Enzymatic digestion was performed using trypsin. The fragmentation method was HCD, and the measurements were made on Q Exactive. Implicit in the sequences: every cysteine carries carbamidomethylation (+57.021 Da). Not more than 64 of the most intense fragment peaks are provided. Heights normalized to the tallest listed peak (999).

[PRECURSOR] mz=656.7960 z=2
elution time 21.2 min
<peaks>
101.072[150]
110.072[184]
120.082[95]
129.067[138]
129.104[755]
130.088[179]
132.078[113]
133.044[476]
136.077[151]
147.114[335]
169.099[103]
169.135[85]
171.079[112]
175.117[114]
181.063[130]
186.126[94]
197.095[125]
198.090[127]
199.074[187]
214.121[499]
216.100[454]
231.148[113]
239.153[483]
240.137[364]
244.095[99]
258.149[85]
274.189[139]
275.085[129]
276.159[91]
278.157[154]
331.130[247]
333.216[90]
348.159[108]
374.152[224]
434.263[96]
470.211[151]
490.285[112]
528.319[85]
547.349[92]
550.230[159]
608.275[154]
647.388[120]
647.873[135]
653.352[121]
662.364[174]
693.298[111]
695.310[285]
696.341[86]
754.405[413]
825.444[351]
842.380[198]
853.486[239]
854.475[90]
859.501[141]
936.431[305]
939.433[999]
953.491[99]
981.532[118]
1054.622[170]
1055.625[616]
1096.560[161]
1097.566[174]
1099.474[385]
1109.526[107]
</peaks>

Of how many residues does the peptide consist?
Residue count: 11.

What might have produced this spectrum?
VNCPFSSQDMK
Probability correct: 0.99
Runners-up: n/a

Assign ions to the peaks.
y1 = 147.114 | y2 = 278.157 | y5 = 608.275 | y6 = 695.310 | y6 2+ = 348.159 | y7 = 842.380 | y8 = 939.433 | y9 = 1099.474 | y9 2+ = 550.230 | b2 = 214.121 | b3 = 374.152 | y1-H2O = 129.104 | y1-NH3 = 130.088 | b2-NH3 = 197.095 | a2 = 186.126 | internal SQD = 331.130 | imm(Q) = 101.072 | imm(F) = 120.082 | imm(C(cam)) = 133.044

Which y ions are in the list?
y1, y2, y5, y6, y7, y8 and y9.

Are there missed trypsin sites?
The peptide contains none.

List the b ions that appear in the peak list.
b2 and b3.